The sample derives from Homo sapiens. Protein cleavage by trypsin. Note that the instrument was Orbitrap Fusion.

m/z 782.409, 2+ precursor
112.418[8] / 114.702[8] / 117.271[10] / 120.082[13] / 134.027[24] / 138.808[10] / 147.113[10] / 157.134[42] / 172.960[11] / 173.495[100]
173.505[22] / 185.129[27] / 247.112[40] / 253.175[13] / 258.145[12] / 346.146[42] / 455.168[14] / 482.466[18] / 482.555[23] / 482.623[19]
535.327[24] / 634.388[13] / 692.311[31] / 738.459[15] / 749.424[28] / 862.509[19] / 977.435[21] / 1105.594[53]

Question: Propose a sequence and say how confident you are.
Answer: ALC[Carboxymethyl]IDQLDVFLQK (99%)

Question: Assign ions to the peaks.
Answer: 1105.594 y9 | 157.134 a2 | 346.146 b3 | 749.424 y6 | 185.129 b2 | 535.327 y4 | 862.509 y7 | 634.388 y5 | 120.082 Imm-F | 258.145 y2-NH3 | 147.113 y1

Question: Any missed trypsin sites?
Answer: No missed sites.

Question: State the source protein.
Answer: RNA-binding protein 26 (RBM26, Q5T8P6), residues 51 to 63.